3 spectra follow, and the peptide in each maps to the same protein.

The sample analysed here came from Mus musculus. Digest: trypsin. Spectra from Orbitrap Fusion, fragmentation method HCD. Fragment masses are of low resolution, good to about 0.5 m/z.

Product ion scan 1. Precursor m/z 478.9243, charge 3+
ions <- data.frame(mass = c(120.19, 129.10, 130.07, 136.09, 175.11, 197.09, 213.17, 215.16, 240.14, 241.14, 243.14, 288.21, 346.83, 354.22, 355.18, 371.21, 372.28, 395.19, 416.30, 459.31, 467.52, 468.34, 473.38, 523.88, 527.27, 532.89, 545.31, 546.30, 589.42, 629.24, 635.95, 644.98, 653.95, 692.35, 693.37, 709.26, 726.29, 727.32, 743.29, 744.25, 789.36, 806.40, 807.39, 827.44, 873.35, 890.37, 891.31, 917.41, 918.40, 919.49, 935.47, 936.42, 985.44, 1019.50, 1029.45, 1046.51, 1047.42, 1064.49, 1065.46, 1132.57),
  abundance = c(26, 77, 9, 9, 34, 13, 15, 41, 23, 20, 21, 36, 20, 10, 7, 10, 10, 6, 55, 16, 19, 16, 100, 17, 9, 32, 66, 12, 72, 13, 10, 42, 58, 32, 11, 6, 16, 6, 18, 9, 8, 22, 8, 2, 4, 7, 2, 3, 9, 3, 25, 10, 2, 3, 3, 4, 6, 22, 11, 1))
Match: KELEENFEKLR, probability 0.99
Labelled peaks: 120.19 is imm F, 175.11 is y1+, 240.14 is b2-H2O+, 288.21 is y2+, 346.83 is y5++, 354.22 is b3-NH3+, 371.21 is b3+, 416.30 is y3+, 459.31 is y7-H2O++, 523.88 is y8-H2O++, 527.27 is y4-H2O+, 532.89 is y8++, 545.31 is y4+, 546.30 is y4+ iso1, 589.42 is y9++, 629.24 is b5+, 644.98 is y10-H2O++, 653.95 is y10++, 692.35 is y5+, 693.37 is y5+ iso1, 726.29 is b6-NH3+, 727.32 is b6-NH3+ iso1, 743.29 is b6+, 744.25 is b6+ iso1, 789.36 is y6-NH3+, 806.40 is y6+, 807.39 is y6+ iso1, 873.35 is b7-NH3+, 890.37 is b7+, 891.31 is b7+ iso1, 917.41 is y7-H2O+, 918.40 is y7-NH3+, 919.49 is y7-NH3+ iso1, 935.47 is y7+, 936.42 is y7+ iso1, 1019.50 is b8+, 1046.51 is y8-H2O+, 1047.42 is y8-NH3+, 1064.49 is y8+, 1065.46 is y8+ iso1

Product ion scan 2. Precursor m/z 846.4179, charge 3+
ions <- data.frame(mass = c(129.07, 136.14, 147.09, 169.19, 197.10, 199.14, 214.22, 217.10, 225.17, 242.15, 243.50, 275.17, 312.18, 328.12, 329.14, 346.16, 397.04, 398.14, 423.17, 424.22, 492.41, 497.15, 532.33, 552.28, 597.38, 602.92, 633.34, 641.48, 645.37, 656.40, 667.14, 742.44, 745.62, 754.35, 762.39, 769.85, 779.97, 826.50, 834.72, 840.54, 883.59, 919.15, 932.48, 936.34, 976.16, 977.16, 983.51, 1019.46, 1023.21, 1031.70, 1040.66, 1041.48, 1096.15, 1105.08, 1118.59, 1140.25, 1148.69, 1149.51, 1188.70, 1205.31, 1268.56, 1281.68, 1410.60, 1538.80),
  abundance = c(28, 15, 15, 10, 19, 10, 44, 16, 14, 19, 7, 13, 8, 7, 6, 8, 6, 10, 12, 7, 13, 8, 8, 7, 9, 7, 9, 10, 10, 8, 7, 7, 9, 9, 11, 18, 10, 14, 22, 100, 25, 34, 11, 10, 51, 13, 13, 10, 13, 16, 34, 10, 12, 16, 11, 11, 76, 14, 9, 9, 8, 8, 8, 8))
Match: QLSEENANLQEYVEKETQEKK, probability 0.99
Labelled peaks: 129.07 is y1-H2O+, 136.14 is imm Y, 147.09 is y1+, 214.22 is a2+, 225.17 is b2-NH3+, 242.15 is b2+, 275.17 is y2+, 312.18 is b3-NH3+, 532.33 is y4+, 633.34 is y5+, 641.48 is y10++, 754.35 is b7-H2O+, 762.39 is y6+, 769.85 is y12++, 826.50 is y13++, 840.54 is precursor-H2O+++, 883.59 is y14++, 919.15 is y15++, 976.16 is y16++, 1019.46 is y8+, 1031.70 is y17-H2O++, 1040.66 is y17++, 1096.15 is y18-H2O++, 1105.08 is y18++, 1118.59 is y9+, 1148.69 is y19++, 1205.31 is y20++, 1281.68 is y10+, 1410.60 is y11+, 1538.80 is y12+

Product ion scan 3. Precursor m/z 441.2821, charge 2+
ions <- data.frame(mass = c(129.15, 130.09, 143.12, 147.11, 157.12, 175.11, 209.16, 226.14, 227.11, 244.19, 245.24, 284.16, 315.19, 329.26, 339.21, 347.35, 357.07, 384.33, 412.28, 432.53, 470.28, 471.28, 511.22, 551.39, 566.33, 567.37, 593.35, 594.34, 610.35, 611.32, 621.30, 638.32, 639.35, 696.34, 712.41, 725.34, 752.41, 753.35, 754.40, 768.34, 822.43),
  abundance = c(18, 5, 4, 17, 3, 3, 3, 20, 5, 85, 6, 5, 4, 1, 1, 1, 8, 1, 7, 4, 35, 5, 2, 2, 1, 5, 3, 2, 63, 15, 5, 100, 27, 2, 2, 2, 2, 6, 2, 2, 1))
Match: RSLLPAPK, probability 0.99
Labelled peaks: 129.15 is a1+, 147.11 is y1+, 226.14 is b2-H2O+ or y2-H2O+, 244.19 is y2+, 284.16 is b5++, 315.19 is y3+, 329.26 is a3+, 339.21 is b3-H2O+, 357.07 is b3+, 412.28 is y4+, 470.28 is b4+, 471.28 is b4+ iso1, 567.37 is b5+, 610.35 is a6+, 638.32 is y6+, 639.35 is y6+ iso1

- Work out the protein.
  Microtubule-associated tumor suppressor candidate 2 homolog (Mtus2, Q3UHD3).

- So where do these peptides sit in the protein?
  RSLLPAPK (906-913), KELEENFEKLR (1163-1173), QLSEENANLQEYVEKETQEKK (1284-1304).

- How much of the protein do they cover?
  Coverage 3% (40/1353 residues).